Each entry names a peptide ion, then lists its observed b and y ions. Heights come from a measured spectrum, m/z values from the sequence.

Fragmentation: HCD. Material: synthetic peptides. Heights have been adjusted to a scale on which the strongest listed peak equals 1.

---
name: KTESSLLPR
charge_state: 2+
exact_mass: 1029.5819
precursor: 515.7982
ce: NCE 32
masses: [175.12, 230.15, 272.17, 359.19, 385.26, 498.34, 585.37, 646.34, 672.40, 759.42, 801.45, 902.49]
heights: [0.050, 0.080, 0.140, 0.030, 0.080, 0.060, 0.140, 0.020, 0.380, 0.030, 0.660, 1.000]
label: ["y1", "b2", "y2", "b3", "y3", "y4", "y5", "b6", "y6", "b7", "y7", "y8"]

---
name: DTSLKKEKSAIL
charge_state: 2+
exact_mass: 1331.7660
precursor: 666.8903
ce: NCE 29
masses: [217.08, 245.19, 304.11, 417.20, 458.79, 465.77, 509.28, 515.34, 531.35, 544.80, 545.29, 558.85, 601.34, 609.38, 660.39, 673.39, 788.49, 802.43, 916.58, 930.53, 1017.56, 1088.59]
heights: [0.040, 0.070, 0.030, 0.020, 0.010, 0.020, 0.030, 0.030, 0.010, 0.180, 0.080, 0.080, 1.000, 0.140, 0.030, 0.020, 0.070, 0.030, 0.050, 0.030, 0.010, 0.030]
label: ["b2", "y2", "b3", "b4", "y8(2+)", "b8(2+)", "b9(2+)", "y9(2+)", "y5", "b10(2+)", "b5", "y10(2+)", "b11(2+)", "y11(2+)", "y6", "b6", "y7", "b7", "y8", "b8", "b9", "b10"]

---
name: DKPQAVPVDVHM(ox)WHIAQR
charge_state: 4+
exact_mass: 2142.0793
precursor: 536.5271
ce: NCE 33
masses: [175.12, 235.12, 244.13, 270.64, 303.18, 312.68, 320.18, 341.18, 365.52, 368.70, 374.21, 398.54, 405.72, 436.88, 469.24, 469.90, 475.75, 479.24, 487.30, 502.25, 535.28, 540.28, 547.77, 597.30, 614.31, 624.36, 633.99, 639.35, 654.82, 704.35, 752.88, 802.41, 810.44, 837.93, 901.96, 950.49, 957.47, 1094.53, 1193.60]
heights: [0.180, 0.050, 0.120, 0.110, 0.090, 0.040, 0.070, 0.020, 0.090, 0.020, 0.370, 0.180, 0.030, 0.050, 0.140, 0.030, 0.130, 0.160, 0.280, 0.570, 0.030, 0.860, 0.380, 0.290, 0.030, 0.390, 0.130, 0.450, 0.560, 0.200, 1.000, 0.060, 0.250, 0.070, 0.030, 0.060, 0.110, 0.060, 0.020]
label: ["y1", "b4(2+)", "b2", "b5(2+)", "y2", "y5(2+)", "b6(2+)", "b3", "y8(3+)", "b7(2+)", "y3", "y9(3+)", "y6(2+)", "y10(3+)", "b4", "y11(3+)", "b9(2+)", "y7(2+)", "y4", "y12(3+)", "y13(3+)", "b5", "y8(2+)", "y9(2+)", "b16(3+)", "y5", "y16(3+)", "b6", "y10(2+)", "y11(2+)", "y12(2+)", "y13(2+)", "y6", "y14(2+)", "y15(2+)", "b9", "y7", "y8", "y9"]

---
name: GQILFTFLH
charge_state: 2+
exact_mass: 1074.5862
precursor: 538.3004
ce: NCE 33
masses: [156.08, 186.09, 269.16, 299.17, 416.23, 517.28, 664.35, 777.43, 890.51]
heights: [0.370, 1.000, 0.170, 0.290, 0.110, 0.160, 0.310, 0.430, 0.160]
label: ["y1", "b2", "y2", "b3", "y3", "y4", "y5", "y6", "y7"]

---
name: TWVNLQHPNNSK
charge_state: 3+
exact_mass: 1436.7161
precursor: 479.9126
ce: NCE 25
masses: [288.13, 387.20, 469.25, 526.27, 559.28, 575.80, 668.84, 696.34, 824.40, 937.48]
heights: [0.200, 0.010, 0.040, 0.220, 0.110, 1.000, 0.090, 0.050, 0.020, 0.020]
label: ["b2", "b3", "y8(2+)", "y9(2+)", "y5", "y10(2+)", "y11(2+)", "y6", "y7", "y8"]

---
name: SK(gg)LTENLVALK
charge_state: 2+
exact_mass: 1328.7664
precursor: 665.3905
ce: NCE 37
masses: [147.11, 260.20, 330.18, 331.23, 430.30, 443.26, 543.39, 544.31, 657.43, 673.35, 786.47, 787.39, 887.52, 900.48, 1000.60]
heights: [0.790, 0.560, 0.370, 0.760, 0.420, 0.350, 0.120, 0.060, 0.160, 0.080, 0.300, 0.120, 0.830, 0.290, 1.000]
label: ["y1", "y2", "b2", "y3", "y4", "b3", "y5", "b4", "y6", "b5", "y7", "b6", "y8", "b7", "y9"]

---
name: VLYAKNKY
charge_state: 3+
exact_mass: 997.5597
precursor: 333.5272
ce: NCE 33
masses: [182.08, 213.16, 276.66, 310.18, 312.18, 393.71, 424.22, 450.25, 552.31, 623.35, 786.41]
heights: [0.320, 0.090, 0.030, 0.530, 0.170, 0.270, 0.590, 0.040, 0.540, 1.000, 0.270]
label: ["y1", "b2", "y4(2+)", "y2", "y5(2+)", "y6(2+)", "y3", "y7(2+)", "y4", "y5", "y6"]

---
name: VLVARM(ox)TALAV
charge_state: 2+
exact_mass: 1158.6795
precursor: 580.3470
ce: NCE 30
masses: [118.09, 189.12, 213.16, 302.21, 312.23, 343.70, 394.23, 429.75, 474.27, 486.29, 521.81, 539.37, 686.40, 777.43, 787.45, 848.47, 858.49, 947.53, 971.57, 1042.61, 1060.62]
heights: [0.300, 0.900, 0.510, 0.060, 0.070, 0.020, 0.190, 0.460, 0.020, 0.200, 0.050, 0.020, 0.030, 0.040, 0.110, 0.160, 0.990, 0.360, 1.000, 0.270, 0.030]
label: ["y1", "y2", "b2", "y3", "b3", "b6(2+)", "b7(2+)", "b8(2+)", "y9(2+)", "b9(2+)", "b10(2+)", "b5", "b6", "y7", "b7", "y8", "b8", "y9", "b9", "b10", "y10"]

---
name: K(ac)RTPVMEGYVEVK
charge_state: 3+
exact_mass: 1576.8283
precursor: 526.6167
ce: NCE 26
masses: [147.11, 246.18, 263.16, 312.70, 319.18, 375.22, 378.22, 428.26, 442.74, 471.25, 474.29, 477.73, 552.78, 624.38, 637.36, 694.38, 755.42, 823.42, 884.47, 941.49, 954.46, 1104.55]
heights: [0.060, 0.100, 0.110, 0.110, 0.030, 0.090, 0.090, 0.120, 0.140, 0.050, 0.110, 0.140, 0.010, 1.000, 0.130, 0.680, 0.300, 0.570, 0.040, 0.060, 0.460, 0.010]
label: ["y1", "y2", "b4(2+)", "b5(2+)", "y5(2+)", "y3", "b6(2+)", "b3", "b7(2+)", "b8(2+)", "y4", "y8(2+)", "b9(2+)", "b5", "y5", "y6", "b6", "y7", "b7", "b8", "y8", "b9"]

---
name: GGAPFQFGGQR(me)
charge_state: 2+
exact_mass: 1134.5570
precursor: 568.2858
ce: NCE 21
masses: [186.09, 189.13, 283.14, 430.21, 431.24, 475.75, 511.26, 558.27, 578.30, 705.34, 706.36, 853.43, 950.48]
heights: [0.020, 0.030, 0.020, 0.040, 0.080, 1.000, 0.100, 0.050, 0.120, 0.040, 0.060, 0.030, 0.060]
label: ["b3", "y1", "b4", "b5", "y4", "y8(2+)", "y9(2+)", "b6", "y5", "b7", "y6", "y7", "y8"]

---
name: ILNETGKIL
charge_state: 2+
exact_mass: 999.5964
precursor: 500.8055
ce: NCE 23
masses: [132.10, 227.18, 245.19, 341.22, 378.72, 387.72, 430.30, 435.26, 444.26, 470.26, 531.35, 571.31, 628.33, 660.39, 756.43, 774.44, 869.51, 887.52]
heights: [0.270, 0.460, 0.100, 0.190, 0.080, 0.100, 0.070, 0.120, 0.090, 0.070, 0.140, 0.040, 0.020, 0.110, 0.290, 1.000, 0.290, 0.240]
label: ["y1", "b2", "y2", "b3", "b7(2+)", "y7(2+)", "y4", "b8(2+)", "y8(2+)", "b4", "y5", "b5", "b6", "y6", "b7", "y7", "b8", "y8"]

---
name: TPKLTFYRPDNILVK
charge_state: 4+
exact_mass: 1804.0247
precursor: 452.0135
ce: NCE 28
masses: [147.11, 180.14, 199.11, 236.68, 246.18, 271.17, 327.20, 344.71, 359.27, 399.74, 422.24, 440.29, 445.23, 455.92, 472.35, 477.79, 504.29, 536.32, 541.33, 559.32, 568.67, 586.39, 610.33, 632.86, 667.35, 683.38, 688.40, 723.89, 739.92, 798.47, 803.97]
heights: [0.520, 0.040, 0.060, 0.040, 0.390, 0.070, 0.080, 0.020, 0.570, 0.020, 0.030, 0.130, 0.020, 0.020, 0.070, 0.100, 0.030, 0.090, 0.230, 0.940, 0.930, 0.030, 0.290, 0.520, 1.000, 0.180, 0.040, 0.190, 0.340, 0.030, 0.090]
label: ["y1", "y3(2+)", "b2", "y4(2+)", "y2", "b5(2+)", "b3", "b6(2+)", "y3", "y7(2+)", "y10(3+)", "b4", "b11(3+)", "y11(3+)", "y4", "y8(2+)", "b8(2+)", "y13(3+)", "b5", "y9(2+)", "y14(3+)", "y5", "b10(2+)", "y10(2+)", "b11(2+)", "y11(2+)", "b6", "b12(2+)", "y12(2+)", "y7", "y13(2+)"]

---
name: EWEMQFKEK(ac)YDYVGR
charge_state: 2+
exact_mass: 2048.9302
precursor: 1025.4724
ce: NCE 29
masses: [175.12, 232.14, 316.13, 331.21, 445.17, 494.27, 576.21, 609.30, 704.27, 737.87, 772.36, 803.39, 851.34, 867.91, 942.47, 960.95, 1071.51, 1108.48, 1199.61, 1346.67, 1474.73, 1556.67, 1605.77, 1734.82]
heights: [0.080, 0.450, 0.330, 0.250, 0.660, 1.000, 0.080, 0.350, 0.070, 0.080, 0.590, 0.490, 0.110, 0.390, 0.710, 0.110, 0.960, 0.090, 0.890, 0.850, 0.410, 0.100, 0.110, 0.100]
label: ["y1", "y2", "b2", "y3", "b3", "y4", "b4", "y5", "b5", "y11(2+)", "y6", "y12(2+)", "b6", "y13(2+)", "y7", "y14(2+)", "y8", "b8", "y9", "y10", "y11", "b11", "y12", "y13"]